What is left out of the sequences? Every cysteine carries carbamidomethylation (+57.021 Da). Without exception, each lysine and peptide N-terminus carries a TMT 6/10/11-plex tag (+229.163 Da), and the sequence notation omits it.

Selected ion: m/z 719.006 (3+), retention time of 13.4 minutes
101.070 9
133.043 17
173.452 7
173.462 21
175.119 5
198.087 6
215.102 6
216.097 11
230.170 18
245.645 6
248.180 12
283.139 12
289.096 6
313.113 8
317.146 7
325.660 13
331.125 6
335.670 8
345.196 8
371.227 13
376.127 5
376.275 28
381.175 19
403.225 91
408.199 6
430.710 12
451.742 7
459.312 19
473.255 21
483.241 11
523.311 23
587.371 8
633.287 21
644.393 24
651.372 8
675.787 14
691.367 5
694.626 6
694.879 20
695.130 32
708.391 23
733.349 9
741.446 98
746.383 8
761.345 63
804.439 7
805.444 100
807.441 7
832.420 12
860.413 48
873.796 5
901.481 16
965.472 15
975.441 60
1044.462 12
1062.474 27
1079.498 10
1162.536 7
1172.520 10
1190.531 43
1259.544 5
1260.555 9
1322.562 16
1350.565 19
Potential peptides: {"DQCQVDSQCPGQM[Oxidation]K": 0.99}
Chemical formula: C80[13C]8H145N23[15N]2O31S3
Calculated monoisotopic mass: 2153.9910 Da
Matched intensity: 80%
Bond coverage: 13 of 13
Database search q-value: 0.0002
From protein: WAP four-disulfide core domain protein 2 (WFDC2, Q14508)
Protein positions: 95-108
Species: Homo sapiens
Neutral mass: 2153.996 Da
Ion assignments:
101.070 9 immonium Q
133.043 17 immonium C(cam)
173.452 7 unknown
173.462 21 unknown
175.119 5 unknown
198.087 6 SQ-H2O internal
215.102 6 VD internal
216.097 11 SQ internal
230.170 18 cleaved tag
245.645 6 unknown
248.180 12 unknown
283.139 12 PGQ internal
289.096 6 QC internal
313.113 8 DSQ-H2O internal
317.146 7 unknown
325.660 13 unknown
331.125 6 DSQ internal
335.670 8 unknown
345.196 8 b1+
371.227 13 y5-CH4SO++
376.127 5 SQC internal
376.275 28 y1+
381.175 19 unknown
403.225 91 y5++
408.199 6 unknown
430.710 12 unknown
451.742 7 unknown
459.312 19 y2-CH4SO+
473.255 21 b2+
483.241 11 y6++
523.311 23 y2+
587.371 8 y3-CH4SO+
633.287 21 b3+
644.393 24 y4-CH4SO+
651.372 8 y3+
675.787 14 unknown
691.367 5 y4-NH3+
694.626 6 unknown
694.879 20 unknown
695.130 32 unknown
708.391 23 y4+
733.349 9 a4+
741.446 98 y5-CH4SO+
746.383 8 unknown
761.345 63 b4+
804.439 7 unknown
805.444 100 y5+
807.441 7 unknown
832.420 12 a5+
860.413 48 b5+
873.796 5 unknown
901.481 16 y6-CH4SO+
965.472 15 y6+
975.441 60 b6+
1044.462 12 b7-H2O+
1062.474 27 b7+
1079.498 10 unknown
1162.536 7 a8+
1172.520 10 b8-H2O+
1190.531 43 b8+
1259.544 5 unknown
1260.555 9 unknown
1322.562 16 a9+
1350.565 19 b9+

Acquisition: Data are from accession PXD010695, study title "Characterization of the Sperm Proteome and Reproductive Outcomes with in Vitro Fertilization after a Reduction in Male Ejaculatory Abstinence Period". Source species: Homo sapiens. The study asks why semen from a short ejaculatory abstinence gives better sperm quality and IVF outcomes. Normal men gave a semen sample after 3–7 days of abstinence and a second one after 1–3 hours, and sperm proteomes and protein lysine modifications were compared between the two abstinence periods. Sample conditions: material: sperm from semen; clinical group: normal. Protease used: trypsin. Acquired on Orbitrap Fusion with HCD.